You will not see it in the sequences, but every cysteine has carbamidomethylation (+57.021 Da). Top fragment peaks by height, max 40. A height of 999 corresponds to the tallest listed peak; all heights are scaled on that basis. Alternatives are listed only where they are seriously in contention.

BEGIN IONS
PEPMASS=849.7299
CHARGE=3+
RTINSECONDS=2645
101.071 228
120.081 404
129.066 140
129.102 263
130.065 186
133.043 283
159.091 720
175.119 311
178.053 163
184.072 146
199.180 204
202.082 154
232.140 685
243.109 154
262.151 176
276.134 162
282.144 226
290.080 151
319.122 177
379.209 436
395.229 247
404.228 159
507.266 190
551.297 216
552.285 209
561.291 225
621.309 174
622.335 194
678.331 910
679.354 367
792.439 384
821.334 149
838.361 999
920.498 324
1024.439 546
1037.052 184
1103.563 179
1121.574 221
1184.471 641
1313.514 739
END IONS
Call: KGFAFAGLQNSIECWCGNQFGR (confidence 99%)
Chemical formula: C112H163N33O32S2
Calculated mass: 2546.1583 Da
Mass error: +3.7 ppm
Intensity explained: 86%
Cleavages seen: 17 of 21
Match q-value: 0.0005
Order not shown by the fragments: K1-A4, N10-S11
Peak annotations:
175.119 y_1
232.140 y_2
379.209 y_3
507.266 y_4
621.309 y_5
678.331 y_6
838.361 y_7
1024.439 y_8
1184.471 y_9
1313.514 y_10
404.228 b_4
551.297 b_5
622.335 b_6
679.354 b_7
792.439 b_8
920.498 b_9
1121.574 b_11
561.291 b_11^2
821.334 y_7-NH3
1103.563 b_11-H2O
552.285 b_11-H2O^2
129.066 int(AG)
184.072 int(NS-H2O)
202.082 int(NS)
243.109 int(QN)
276.134 int(QF)
290.080 int(EC)
101.071 immonium Q
120.081 immonium F
133.043 immonium C(cam)
159.091 immonium W

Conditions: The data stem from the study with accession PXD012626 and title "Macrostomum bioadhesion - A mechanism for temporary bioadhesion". Source species: Macrostomum lignano. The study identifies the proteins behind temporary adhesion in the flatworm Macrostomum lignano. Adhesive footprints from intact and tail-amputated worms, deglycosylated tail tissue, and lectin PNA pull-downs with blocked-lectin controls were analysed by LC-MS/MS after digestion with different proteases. Experimental condition: strain: DV1; material: adhesive footprints. Digestion protease: trypsin. The spectra come from Q Exactive, and fragmentation was by HCD.